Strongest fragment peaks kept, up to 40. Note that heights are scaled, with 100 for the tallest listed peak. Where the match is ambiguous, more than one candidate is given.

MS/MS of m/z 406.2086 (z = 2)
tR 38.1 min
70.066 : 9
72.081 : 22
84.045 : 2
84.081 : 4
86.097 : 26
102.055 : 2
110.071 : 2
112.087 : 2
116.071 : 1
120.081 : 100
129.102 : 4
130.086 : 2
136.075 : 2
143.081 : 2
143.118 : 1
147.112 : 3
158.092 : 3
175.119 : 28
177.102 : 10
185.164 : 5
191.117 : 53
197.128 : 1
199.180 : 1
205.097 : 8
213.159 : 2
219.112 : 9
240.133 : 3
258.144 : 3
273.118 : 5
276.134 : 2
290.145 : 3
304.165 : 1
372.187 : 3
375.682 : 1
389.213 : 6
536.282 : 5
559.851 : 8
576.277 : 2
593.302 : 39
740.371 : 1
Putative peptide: AFGFVDR
Reliability: near certain
Molecular formula: C38H54N10O10
Theoretical neutral mass: 810.4024 Da
Precursor mass error: +0.3 ppm
Cleavages seen: 6 of 6
Residues whose order the peaks leave open: none
Peaks accounted for: 120.081 [F immonium], 191.117 [a2], 593.302 [y5], 175.119 [y1], 72.081 [V immonium], 177.102 [int(FG-CO)], 219.112 [b2], 205.097 [int(FG)], 389.213 [y3], 273.118 [y2-NH3], 536.282 [y4], 290.145 [y2], 372.187 [y3-NH3], 158.092 [y1-NH3], 276.134 [b3], 112.087 [R-NH3 immonium], 576.277 [y5-NH3], 304.165 [int(GFV)], 740.371 [y6]

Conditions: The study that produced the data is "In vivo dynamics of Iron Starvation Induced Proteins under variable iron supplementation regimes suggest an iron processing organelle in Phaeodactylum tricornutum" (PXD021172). The sample was prepared from Phaeodactylum tricornutum. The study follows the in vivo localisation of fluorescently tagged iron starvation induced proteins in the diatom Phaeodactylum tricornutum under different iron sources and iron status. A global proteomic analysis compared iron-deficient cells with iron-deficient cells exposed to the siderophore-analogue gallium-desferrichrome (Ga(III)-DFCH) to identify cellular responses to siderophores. Recorded for this sample: material: cells. Cleavage enzyme: trypsin. Run on Q Exactive Plus.